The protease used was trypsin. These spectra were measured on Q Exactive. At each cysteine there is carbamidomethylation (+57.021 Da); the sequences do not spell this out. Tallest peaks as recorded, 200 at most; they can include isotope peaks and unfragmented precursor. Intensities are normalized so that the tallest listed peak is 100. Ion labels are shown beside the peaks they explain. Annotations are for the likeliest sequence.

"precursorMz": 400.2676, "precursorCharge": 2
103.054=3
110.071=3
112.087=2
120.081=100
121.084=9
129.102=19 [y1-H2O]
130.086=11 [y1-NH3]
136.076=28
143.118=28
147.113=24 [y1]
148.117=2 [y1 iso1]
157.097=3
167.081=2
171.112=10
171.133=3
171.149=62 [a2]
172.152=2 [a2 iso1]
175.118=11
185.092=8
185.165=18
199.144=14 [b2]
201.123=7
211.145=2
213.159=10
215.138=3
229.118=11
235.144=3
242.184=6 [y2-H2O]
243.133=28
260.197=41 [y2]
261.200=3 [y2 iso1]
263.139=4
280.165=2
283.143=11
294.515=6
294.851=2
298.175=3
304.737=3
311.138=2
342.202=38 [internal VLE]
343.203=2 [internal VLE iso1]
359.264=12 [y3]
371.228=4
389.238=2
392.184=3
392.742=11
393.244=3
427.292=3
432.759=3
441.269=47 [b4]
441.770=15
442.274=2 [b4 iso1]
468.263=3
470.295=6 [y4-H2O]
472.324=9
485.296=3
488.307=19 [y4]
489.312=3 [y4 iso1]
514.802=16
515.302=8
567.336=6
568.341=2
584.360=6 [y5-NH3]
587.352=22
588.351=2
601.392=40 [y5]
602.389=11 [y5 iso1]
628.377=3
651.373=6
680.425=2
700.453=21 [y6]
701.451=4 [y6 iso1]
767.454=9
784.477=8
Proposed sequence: VVLEVLK
Posterior probability: 0.99
PTMs: none
Chemical formula: C38H70N8O10
Monoisotopic mass: 798.5215 Da
Precursor error: -1.1 ppm
Matched intensity: 46%
Bond coverage: 6 of 6
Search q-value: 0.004
Precursor neutral mass: 798.521 Da
Order not fixed by the main ion series: none